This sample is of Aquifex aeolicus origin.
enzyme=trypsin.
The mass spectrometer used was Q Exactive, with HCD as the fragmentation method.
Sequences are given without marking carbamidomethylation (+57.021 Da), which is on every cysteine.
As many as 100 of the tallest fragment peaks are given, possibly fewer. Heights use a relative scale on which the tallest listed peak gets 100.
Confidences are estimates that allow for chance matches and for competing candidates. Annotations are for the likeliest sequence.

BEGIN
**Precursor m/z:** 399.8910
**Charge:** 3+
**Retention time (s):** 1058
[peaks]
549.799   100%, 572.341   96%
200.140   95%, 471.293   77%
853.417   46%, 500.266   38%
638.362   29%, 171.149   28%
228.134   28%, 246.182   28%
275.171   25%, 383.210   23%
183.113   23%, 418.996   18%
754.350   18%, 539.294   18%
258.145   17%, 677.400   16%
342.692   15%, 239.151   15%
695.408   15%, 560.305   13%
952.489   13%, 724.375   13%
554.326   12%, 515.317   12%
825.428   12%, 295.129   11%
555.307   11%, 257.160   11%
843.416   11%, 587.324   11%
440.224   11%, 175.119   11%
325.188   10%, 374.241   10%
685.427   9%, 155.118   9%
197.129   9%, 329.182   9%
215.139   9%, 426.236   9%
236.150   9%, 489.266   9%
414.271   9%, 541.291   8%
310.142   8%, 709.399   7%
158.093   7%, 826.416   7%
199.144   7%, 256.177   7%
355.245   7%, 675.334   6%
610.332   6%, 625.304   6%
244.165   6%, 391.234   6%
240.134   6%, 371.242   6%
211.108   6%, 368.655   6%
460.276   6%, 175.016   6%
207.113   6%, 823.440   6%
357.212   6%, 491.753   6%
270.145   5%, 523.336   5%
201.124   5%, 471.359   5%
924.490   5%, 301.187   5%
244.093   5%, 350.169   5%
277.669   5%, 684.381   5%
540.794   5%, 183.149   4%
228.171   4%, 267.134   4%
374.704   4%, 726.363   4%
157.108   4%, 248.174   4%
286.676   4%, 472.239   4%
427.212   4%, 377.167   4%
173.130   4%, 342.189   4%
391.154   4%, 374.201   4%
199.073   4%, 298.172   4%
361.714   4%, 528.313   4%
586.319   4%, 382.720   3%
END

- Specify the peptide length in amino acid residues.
  11 amino acid residues.

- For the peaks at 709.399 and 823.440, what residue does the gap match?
  The gap is 114.041, which matches asparagine (N), residue mass 114.043.

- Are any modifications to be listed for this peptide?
  Modifications to report: none.

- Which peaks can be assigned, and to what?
  171.149 a2 | 199.144 b2 | 228.171 y2-H2O | 246.182 y2 | 355.245 b3 | 357.212 y3-H2O | 440.224 RPAD internal | 472.239 y4-NH3 | 489.266 y4 | 491.753 y9-NH3 2+ | 500.266 y9 2+ | 523.336 b5 | 540.794 y10-H2O 2+ | 541.291 y10-NH3 2+ | 549.799 y10 2+ | 560.305 y5 | 638.362 b6 | 675.334 y6 | 709.399 b7 | 823.440 b8 | 843.416 y8 | 924.490 a9 | 952.489 b9

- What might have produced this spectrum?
  #1 VVRPADANEVK: very strong, 99%

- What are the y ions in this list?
  y2, y4, y5, y6, y8, y9 and y10.

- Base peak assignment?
  Ion: y10 2+. m/z: 549.799. Corresponds to the last 10 residues (VRPADANEVK), charge 2+.

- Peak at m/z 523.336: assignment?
  m/z 523.336 is assigned as b5, that is, the first 5 residues (VVRPA), charge 1+.

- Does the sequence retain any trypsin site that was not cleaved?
  Missed sites: 0.